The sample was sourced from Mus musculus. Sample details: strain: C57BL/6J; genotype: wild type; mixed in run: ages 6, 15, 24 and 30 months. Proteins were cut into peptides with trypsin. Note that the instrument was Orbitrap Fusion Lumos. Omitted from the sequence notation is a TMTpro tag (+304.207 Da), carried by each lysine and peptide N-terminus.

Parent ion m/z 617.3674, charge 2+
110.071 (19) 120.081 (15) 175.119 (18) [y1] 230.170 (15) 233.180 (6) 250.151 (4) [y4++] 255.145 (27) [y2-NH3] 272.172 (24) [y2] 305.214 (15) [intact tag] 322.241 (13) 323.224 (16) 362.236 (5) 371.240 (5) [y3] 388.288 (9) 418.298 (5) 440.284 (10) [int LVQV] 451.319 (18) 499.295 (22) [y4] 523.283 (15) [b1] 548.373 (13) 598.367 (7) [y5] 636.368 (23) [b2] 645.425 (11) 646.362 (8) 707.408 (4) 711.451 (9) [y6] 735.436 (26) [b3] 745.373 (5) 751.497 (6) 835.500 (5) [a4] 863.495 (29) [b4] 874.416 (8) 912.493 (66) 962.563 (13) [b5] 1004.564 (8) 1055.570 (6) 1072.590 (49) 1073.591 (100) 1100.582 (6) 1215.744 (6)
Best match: W[Dioxidation]LVQVPR
Confidence: 0.90
Modified residues: dioxidation on W1; Elemental formula: C51[13C]7H93N13[15N]2O14; Precursor error: +0.0 ppm; Intensity explained: 38%; Protein: AMP deaminase 2 (Ampd2, Q9DBT5); Precursor neutral mass: 1232.720 Da; Order not fixed by the main ion series: none